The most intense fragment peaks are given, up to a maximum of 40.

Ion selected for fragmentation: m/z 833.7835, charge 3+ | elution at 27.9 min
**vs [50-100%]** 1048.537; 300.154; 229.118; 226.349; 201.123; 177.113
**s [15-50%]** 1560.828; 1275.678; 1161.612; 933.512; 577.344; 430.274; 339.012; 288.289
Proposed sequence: DLALNDALIITANLDENLFLAAR, 0.90
Error: -3.8 ppm
Share of listed intensity explained: 67%
Backbone bonds with an ion: 8 of 22
Observed mass: 2498.329 Da
Fragment assignments:
m/z 201.12: a2+
m/z 229.12: b2+
m/z 300.15: b3+
m/z 430.27: y4+
m/z 577.34: y5+
m/z 933.51: y8+
m/z 1048.54: y9+
m/z 1161.61: y10+
m/z 1560.83: y14+

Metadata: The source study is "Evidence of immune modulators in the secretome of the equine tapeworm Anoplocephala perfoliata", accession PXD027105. Culture supernatant (DMEM, 39 °C, 5 h) centrifuged, filtered, concentrated, SEC-purified into EVs and EV-depleted ESP; EV surface shaved with trypsin (gel-free); EVs/ESP run on 1D SDS-PAGE, gel slices in-gel digested; nanoLC-MS/MS on Q Exactive HF. Proteolytic enzyme: trypsin. The spectra were recorded on Q Exactive HF.